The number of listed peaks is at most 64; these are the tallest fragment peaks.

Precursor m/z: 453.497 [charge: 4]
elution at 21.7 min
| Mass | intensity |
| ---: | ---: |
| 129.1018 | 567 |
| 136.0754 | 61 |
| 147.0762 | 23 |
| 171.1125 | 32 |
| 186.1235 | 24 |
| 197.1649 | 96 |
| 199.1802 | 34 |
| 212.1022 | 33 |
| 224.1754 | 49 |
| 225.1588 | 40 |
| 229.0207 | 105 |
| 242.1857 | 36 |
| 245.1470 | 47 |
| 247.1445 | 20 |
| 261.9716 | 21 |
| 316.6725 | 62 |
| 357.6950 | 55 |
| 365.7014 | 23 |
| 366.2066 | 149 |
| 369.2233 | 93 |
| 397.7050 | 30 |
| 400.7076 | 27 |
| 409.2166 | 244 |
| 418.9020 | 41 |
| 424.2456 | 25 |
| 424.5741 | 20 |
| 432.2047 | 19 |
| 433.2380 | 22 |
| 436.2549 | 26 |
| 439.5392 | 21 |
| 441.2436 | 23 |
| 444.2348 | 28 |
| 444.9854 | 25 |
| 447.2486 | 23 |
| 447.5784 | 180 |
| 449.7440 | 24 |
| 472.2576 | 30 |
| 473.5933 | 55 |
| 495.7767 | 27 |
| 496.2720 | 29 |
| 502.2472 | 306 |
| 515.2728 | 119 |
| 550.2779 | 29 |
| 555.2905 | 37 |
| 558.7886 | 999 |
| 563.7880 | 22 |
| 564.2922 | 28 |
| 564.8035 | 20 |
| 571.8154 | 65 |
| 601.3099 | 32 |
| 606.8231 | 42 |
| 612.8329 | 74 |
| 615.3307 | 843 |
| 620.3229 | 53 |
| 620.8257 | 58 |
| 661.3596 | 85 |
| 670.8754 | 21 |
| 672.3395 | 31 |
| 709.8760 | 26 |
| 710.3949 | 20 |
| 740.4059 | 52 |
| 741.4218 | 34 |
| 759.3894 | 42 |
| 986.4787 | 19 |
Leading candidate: KYTPPPHHIGKGEPRP
Assignment confidence: strong
Close rivals: none
PTMs: none
Formula: C83H127N25O21
Monoisotopic mass: 1809.9638 Da
Bond coverage: 8 of 15
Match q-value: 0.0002
Measured neutral mass: 1809.959 Da
Identified fragments:
  369.2233 y3+
  555.2905 y5+
  740.4059 y7+
  495.7767 y9++
  612.8329 y11++
  661.3596 y12++
  441.2436 y12+++
  709.8760 y13++
  473.5933 y13+++
  564.8035 b10++
  472.2576 b4-H2O+
  136.0754 Y immonium

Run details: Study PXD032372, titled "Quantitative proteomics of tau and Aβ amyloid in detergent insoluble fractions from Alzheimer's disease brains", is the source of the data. Species: Homo sapiens. Sample conditions: material: frontal cortex; clinical group: Alzheimer's disease. Proteins were proteolysed with Lys-N. Spectra were acquired by HCD fragmentation; the instrument was Orbitrap Eclipse.